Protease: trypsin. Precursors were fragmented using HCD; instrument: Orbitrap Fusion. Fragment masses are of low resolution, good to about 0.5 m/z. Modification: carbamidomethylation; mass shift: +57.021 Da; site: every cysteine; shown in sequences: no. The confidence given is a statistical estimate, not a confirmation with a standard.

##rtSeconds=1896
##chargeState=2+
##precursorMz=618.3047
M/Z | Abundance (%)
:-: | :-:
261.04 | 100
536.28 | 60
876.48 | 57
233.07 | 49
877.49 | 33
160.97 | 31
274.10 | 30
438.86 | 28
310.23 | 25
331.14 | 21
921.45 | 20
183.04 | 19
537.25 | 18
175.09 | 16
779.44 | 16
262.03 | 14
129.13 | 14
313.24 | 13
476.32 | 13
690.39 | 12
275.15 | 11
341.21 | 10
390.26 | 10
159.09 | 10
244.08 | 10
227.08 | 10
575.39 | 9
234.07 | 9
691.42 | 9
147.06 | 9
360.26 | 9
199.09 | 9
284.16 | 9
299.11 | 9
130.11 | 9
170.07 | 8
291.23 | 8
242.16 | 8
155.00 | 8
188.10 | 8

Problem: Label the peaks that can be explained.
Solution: y_1 +K (147.06), y_2 +Y (310.23), y_4 +PE (536.28), y_7 +GSV (779.44), y_7++ (390.26), y_8 +P (876.48), y_8++ (438.86), b_2 +ME (261.04), b_3 +V (360.26), y_1-H2O (129.13), b_2-NH3 (244.08), a_2 (233.07), y_4 13C (537.25), y_8 13C (877.49)

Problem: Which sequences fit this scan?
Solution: MEVPGSVPEYK
How sure: 99%

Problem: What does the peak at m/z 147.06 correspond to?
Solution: The ion y_1 accounts for m/z 147.06: the last residue (K), charge 1+.

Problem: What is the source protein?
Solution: Mannose-6-phosphate isomerase (A0A8D0U8G3), residues 467 to 477 (other genes whose proteins hold it: 5).